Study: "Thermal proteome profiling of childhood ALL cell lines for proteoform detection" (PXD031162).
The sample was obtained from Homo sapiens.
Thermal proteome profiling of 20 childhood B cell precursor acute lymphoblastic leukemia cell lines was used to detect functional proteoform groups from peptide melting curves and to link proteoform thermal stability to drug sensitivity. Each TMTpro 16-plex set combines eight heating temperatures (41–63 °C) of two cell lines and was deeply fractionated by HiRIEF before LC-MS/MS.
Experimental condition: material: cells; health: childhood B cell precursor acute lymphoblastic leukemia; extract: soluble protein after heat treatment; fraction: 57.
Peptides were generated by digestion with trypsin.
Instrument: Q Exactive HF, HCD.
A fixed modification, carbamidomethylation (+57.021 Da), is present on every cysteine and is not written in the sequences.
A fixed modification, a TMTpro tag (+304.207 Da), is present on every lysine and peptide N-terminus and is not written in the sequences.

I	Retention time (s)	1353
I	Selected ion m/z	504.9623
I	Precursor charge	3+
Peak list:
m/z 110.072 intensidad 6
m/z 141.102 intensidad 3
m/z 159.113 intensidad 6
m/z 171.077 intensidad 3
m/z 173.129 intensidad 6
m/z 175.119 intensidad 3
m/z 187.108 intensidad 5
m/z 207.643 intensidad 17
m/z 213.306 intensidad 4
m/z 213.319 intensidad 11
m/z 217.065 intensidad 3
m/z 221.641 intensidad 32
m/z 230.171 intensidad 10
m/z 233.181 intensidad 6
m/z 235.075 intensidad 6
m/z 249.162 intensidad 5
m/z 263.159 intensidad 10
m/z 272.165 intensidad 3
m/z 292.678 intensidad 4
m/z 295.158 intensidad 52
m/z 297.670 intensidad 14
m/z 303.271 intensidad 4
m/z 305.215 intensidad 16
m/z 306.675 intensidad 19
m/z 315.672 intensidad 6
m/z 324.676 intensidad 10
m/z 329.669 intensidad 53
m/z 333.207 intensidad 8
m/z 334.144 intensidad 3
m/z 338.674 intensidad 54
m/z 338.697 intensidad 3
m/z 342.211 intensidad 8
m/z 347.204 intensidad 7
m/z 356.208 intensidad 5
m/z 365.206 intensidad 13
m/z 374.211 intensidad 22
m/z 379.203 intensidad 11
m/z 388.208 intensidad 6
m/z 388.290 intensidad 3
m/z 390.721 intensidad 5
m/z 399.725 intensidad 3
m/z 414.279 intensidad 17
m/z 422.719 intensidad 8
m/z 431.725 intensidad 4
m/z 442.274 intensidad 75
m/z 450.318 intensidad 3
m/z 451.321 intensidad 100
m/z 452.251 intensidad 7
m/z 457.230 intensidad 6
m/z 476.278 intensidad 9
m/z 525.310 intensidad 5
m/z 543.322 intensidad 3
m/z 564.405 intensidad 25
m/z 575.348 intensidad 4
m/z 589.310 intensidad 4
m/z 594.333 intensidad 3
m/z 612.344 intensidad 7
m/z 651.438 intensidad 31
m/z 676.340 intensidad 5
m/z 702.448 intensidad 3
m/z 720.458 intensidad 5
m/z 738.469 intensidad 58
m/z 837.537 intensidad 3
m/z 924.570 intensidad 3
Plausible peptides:
* HM[+15.9949]SVSSIK: confident
Modifications: oxidation on M2
Monoisotopic mass: 1511.8627 Da
Error: +1.6 ppm
Matched intensity: 70%
Bonds covered: 7 of 7
From protein: Replication protein A 32 kDa subunit (RPA2, P15927)
Protein positions: 236-243
Taxon: Homo sapiens
Residues the ladder does not order: none
Fragment ions: 110.072 H immonium; 159.113 int. SV-CO; 187.108 int. SV; 217.065 int. M[+15.9949]S-H2O; 221.641 b_1^2; 235.075 int. M[+15.9949]S; 295.158 b_2^2; 305.215 intact tag; 329.669 b_3-H2O^2; 334.144 int. M[+15.9949]SV; 338.674 b_3^2; 379.203 b_4-H2O^2; 388.208 b_4^2; 414.279 a_1; 422.719 b_5-H2O^2; 431.725 b_5^2; 442.274 b_1; 451.321 y_1; 525.310 b_2-CH4SO; 564.405 y_2; 589.310 b_2; 612.344 b_3-CH4SO; 651.438 y_3; 676.340 b_3; 720.458 y_4-H2O; 738.469 y_4; 837.537 y_5; 924.570 y_6